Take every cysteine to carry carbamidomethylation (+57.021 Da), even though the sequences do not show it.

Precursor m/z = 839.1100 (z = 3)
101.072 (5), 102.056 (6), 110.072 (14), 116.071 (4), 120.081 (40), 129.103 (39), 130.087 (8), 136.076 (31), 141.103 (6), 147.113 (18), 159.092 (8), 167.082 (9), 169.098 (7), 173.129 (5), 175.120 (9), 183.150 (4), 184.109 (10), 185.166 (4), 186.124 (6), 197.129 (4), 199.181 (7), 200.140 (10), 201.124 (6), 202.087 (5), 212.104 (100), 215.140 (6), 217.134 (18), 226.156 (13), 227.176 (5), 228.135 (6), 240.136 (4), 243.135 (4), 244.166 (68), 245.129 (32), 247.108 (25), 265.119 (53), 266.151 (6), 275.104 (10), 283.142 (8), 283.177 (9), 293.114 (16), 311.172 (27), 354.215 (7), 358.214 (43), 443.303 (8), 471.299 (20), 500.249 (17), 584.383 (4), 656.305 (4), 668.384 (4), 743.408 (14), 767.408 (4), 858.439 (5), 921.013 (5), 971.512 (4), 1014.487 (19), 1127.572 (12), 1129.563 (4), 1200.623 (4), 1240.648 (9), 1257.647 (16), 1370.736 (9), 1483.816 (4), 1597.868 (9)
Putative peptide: EYAPN(+0.98)VPFLLIGTQIDLRDDPK, probability 0.75 or EYAPNVPFLLIGTQIDLRDDPK as its M+1 isotope, probability 0.25
Peak identities for the leading candidate: 147.113 is y1 | 244.166 is y2 | 743.408 is y6 | 858.439 is y7 | 971.512 is y8 | 1200.623 is y10 | 1257.647 is y11 | 1370.736 is y12 | 1483.816 is y13 | 921.013 is y16^2 | 293.114 is b2 | 129.103 is y1-H2O | 130.087 is y1-NH3 | 226.156 is y2-H2O | 275.104 is b2-H2O | 1014.487 is b9-H2O | 1127.572 is b10-H2O | 102.056 is a1 | 265.119 is a2 | 358.214 is int(PFL) | 471.299 is int(PFLL) | 500.249 is int(DLRD) | 584.383 is int(PFLLI) | 101.072 is imm(Q) | 120.081 is imm(F) | 136.076 is imm(Y)

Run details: Species sampled: Homo sapiens. The sample: material: primary fibroblasts; treatment: interleukin 1-beta; extract: cytoplasmic fraction; method: Q Exactive, data-dependent, label-free. Cleaved with trypsin. The technique used to fragment the peptides was HCD.